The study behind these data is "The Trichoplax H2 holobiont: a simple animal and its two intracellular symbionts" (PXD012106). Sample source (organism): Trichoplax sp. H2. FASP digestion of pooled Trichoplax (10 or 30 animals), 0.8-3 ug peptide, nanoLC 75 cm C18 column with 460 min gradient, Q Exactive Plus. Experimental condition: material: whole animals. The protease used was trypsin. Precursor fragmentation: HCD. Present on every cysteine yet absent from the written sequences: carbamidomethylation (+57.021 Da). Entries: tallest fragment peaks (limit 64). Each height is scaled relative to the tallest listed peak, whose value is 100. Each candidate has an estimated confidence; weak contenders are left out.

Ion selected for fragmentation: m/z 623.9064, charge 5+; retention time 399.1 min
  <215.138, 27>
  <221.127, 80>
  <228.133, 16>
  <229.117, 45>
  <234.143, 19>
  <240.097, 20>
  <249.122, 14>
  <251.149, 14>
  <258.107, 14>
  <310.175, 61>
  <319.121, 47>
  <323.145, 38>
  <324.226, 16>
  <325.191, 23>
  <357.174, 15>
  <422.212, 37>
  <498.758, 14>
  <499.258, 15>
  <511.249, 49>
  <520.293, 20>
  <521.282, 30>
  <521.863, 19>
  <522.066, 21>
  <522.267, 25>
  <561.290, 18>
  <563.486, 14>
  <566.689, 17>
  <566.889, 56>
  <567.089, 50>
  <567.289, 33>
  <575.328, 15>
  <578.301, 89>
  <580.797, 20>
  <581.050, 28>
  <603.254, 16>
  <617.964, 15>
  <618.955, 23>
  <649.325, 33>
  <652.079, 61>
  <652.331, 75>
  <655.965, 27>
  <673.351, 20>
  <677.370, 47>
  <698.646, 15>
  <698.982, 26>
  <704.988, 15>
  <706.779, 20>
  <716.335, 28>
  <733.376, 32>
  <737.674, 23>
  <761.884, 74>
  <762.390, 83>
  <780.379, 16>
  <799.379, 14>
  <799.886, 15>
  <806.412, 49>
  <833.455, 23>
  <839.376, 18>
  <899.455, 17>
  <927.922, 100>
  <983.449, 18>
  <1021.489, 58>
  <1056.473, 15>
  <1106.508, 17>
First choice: GHQVVGVEVVEQPCHDFFQENKIEYK
P(correct): 0.90
Runners-up: none
PTMs: only the fixed ones
Formula: C139H207N37O43S
Calculated monoisotopic mass: 3114.4869 Da
Explained intensity: 28%
Cleavages seen: 11 of 25
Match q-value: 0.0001
Precursor neutral mass: 3114.496 Da
Residues the ladder does not order: G1-Q3, E11-Q12, P13-C14, H15-E24, Y25-K26
Interpreted peaks:
  310.175 y2
  799.379 y12++
  927.922 y14++
  618.955 y14+++
  1056.473 y16++
  737.674 y17+++
  323.145 b3
  422.212 b4
  521.282 b5
  578.301 b6
  677.370 b7
  806.412 b8
  357.174 int. VEQ
  799.886 y12++ isotope